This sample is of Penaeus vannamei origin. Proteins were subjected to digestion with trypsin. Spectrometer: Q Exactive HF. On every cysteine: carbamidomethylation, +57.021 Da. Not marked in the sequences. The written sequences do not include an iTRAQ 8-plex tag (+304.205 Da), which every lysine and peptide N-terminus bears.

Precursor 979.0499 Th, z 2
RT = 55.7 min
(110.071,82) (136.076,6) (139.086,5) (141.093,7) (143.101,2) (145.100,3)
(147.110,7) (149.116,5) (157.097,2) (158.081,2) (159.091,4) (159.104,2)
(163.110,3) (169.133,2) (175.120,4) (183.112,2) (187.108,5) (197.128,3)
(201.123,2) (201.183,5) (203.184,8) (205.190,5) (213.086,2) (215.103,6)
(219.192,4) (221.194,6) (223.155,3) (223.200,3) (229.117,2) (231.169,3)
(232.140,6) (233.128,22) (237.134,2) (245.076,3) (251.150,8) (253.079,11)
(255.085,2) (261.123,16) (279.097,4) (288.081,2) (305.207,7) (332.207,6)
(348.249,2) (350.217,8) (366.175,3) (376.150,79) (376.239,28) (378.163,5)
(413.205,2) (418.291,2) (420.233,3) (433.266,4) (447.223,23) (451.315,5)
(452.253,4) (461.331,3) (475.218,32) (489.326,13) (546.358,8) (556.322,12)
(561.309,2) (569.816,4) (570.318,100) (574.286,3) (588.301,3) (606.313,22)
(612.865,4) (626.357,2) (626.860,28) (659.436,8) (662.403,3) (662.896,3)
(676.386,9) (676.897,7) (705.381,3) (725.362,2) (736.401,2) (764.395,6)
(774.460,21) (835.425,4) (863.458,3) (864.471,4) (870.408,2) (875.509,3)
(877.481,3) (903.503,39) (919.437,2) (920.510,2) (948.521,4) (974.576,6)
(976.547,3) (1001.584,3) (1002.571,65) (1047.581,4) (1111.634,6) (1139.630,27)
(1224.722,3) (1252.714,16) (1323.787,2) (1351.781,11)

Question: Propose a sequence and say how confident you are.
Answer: ALGLDEVHLVPYDVL - 0.99

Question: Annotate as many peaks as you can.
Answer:
m/z 110.071: imm. H
m/z 136.076: imm. Y
m/z 169.133: internal VP-CO
m/z 187.108: internal DV-CO
m/z 197.128: internal VP
m/z 201.123: internal LD-CO
m/z 215.103: internal DV
m/z 223.155: internal HL-CO
m/z 229.117: internal LD
m/z 231.169: y2
m/z 233.128: internal PY-CO
m/z 237.134: internal VH
m/z 245.076: internal DE
m/z 251.150: internal HL
m/z 261.123: internal PY
m/z 279.097: internal YD
m/z 348.249: a1
m/z 350.217: internal VHL
m/z 366.175: internal EVH
m/z 376.150: internal PYD
m/z 378.163: internal YDV
m/z 475.218: internal VPYD
m/z 489.326: b2
m/z 546.358: b3
m/z 561.309: b8-H2O++
m/z 570.318: b8++
m/z 588.301: y5-H2O
m/z 606.313: y5
m/z 626.860: b9++
m/z 659.436: b4
m/z 705.381: y6
m/z 774.460: b5
m/z 875.509: a6
m/z 903.503: b6
m/z 974.576: a7
m/z 1002.571: b7
m/z 1111.634: a8
m/z 1139.630: b8
m/z 1224.722: a9
m/z 1252.714: b9
m/z 1323.787: a10
m/z 1351.781: b10